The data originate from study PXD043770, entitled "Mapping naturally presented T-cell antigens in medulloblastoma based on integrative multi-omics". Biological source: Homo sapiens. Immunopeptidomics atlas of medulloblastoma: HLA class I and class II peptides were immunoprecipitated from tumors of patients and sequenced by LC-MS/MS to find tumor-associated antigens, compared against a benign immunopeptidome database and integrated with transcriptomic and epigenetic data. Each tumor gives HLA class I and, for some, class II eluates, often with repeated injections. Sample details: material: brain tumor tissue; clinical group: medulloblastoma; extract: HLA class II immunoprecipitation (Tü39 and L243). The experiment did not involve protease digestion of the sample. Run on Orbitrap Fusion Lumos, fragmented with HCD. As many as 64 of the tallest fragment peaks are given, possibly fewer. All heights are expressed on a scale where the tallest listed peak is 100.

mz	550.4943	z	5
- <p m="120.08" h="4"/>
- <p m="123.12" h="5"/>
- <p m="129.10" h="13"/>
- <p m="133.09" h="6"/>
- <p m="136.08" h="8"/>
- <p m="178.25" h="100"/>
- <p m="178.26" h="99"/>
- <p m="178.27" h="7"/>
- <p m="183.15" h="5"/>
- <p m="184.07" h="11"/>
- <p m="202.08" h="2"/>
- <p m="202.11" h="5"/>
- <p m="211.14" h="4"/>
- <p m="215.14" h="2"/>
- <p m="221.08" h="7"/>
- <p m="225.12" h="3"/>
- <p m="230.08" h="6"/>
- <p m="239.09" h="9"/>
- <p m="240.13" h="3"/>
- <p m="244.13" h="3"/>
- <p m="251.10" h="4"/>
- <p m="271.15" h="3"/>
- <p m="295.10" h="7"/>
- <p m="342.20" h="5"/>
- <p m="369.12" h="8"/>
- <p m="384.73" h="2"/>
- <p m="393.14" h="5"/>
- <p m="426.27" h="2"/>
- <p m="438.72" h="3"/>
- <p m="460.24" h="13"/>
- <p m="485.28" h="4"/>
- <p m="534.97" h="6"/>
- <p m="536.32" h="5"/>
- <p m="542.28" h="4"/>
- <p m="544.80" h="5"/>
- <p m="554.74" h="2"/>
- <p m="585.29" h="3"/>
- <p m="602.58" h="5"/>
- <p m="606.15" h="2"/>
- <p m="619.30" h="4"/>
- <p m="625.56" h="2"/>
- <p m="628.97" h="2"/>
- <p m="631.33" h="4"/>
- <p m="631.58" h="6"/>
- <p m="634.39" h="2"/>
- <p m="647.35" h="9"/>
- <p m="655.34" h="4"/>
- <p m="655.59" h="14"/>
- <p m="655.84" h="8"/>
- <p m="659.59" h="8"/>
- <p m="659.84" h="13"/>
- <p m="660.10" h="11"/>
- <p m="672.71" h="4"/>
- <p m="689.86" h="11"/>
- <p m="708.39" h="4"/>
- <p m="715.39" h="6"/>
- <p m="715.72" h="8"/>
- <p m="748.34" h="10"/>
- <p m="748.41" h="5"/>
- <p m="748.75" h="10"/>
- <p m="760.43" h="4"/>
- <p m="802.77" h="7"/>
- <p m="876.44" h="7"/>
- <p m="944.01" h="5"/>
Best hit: INDYVEKGTQGKIVDLVKELDRDT
Match confidence: high
Mods: none | Chemical formula: C119H198N32O42 | Theoretical neutral mass: 2747.4341 Da | Precursor mass error: +0.4 ppm | Intensity explained: 14% | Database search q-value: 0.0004 | Protein: Alpha-1-antitrypsin (SERPINA1, P01009) | Protein positions: 181-204 | Measured neutral mass: 2747.435 Da | Order not shown by the fragments: I1-D3, Y4-V5, E6-K7, G8-K12, I13-D15, L16-V17, D21-T24
What each peak is: b20+++ 13C (748.75) | y6 (748.34) | y19+++ 13C (715.72) | imm Y (136.08) | y21+++ (802.77) | y7 (876.44) | y19+++ (715.39) | y17++ (944.01) | y9++ (544.80) | b20+++ (748.41) | y12++ (708.39) | y5 (619.30) | y7++ (438.72)